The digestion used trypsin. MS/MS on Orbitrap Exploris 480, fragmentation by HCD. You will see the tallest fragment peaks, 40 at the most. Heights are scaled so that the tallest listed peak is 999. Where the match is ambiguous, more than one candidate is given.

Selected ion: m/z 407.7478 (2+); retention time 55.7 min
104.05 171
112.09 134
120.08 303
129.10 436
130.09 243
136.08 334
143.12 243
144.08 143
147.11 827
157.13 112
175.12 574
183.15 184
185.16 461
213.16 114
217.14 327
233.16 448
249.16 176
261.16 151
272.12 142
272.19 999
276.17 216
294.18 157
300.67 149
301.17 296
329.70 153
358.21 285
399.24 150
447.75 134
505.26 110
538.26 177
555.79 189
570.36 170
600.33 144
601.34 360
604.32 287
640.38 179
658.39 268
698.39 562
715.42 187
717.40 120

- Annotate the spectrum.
  175.12 y1 +R, 272.19 y4^2 +VLR, 329.70 y5^2 +D, 715.42 y6 +G, 358.21 y6^2, 272.12 b3 +VGD, 640.38 b6 +VLR, 698.39 y6-NH3, 129.10 a2, 399.24 parent-NH3^2, 112.09 immonium R-NH3

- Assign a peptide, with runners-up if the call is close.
  VGDVLRR [0.90]

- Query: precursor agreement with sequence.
  Theory gives m/z 407.7483; the error is then -1.3 ppm.

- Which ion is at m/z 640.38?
  Peak m/z 640.38 -> b6: the first 6 residues (VGDVLR), charge 1+.

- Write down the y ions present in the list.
  y1, y4, y5 and y6.

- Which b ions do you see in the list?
  b3 and b6.